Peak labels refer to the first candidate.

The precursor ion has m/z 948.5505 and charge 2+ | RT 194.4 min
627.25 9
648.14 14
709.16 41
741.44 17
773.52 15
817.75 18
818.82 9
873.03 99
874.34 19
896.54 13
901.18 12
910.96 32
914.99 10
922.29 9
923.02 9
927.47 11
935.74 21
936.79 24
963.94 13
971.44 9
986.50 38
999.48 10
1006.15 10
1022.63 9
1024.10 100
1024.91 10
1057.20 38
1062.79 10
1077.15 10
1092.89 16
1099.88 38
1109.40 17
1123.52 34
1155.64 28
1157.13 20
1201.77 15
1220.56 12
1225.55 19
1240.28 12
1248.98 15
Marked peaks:
817.75: y6
1155.64: y10
627.25: b3 +[TMT6plex]-YAY
741.44: b4 +N
1022.63: b7 +PLA
818.82: y6 13C
Best candidate: [TMT6plex]-YAYNPLAGGLLTGK[TMT6plex]
Confidence: possible
Close rivals: none found

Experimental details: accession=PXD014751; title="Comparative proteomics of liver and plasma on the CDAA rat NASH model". Sample source (organism): Rattus norvegicus. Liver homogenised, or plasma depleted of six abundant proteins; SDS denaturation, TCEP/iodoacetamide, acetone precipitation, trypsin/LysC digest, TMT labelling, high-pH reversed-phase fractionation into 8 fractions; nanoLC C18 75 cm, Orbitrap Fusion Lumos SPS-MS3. Conditions of this sample: strain: Han Wistar (RjHan:WI); time: 12 weeks on diet; diet: CDAA and CSAA animals mixed in one TMT plex. Cleavage enzyme: trypsin. Data were collected with CID fragmentation on Orbitrap Fusion Lumos. Fragment tolerance: 0.5 m/z.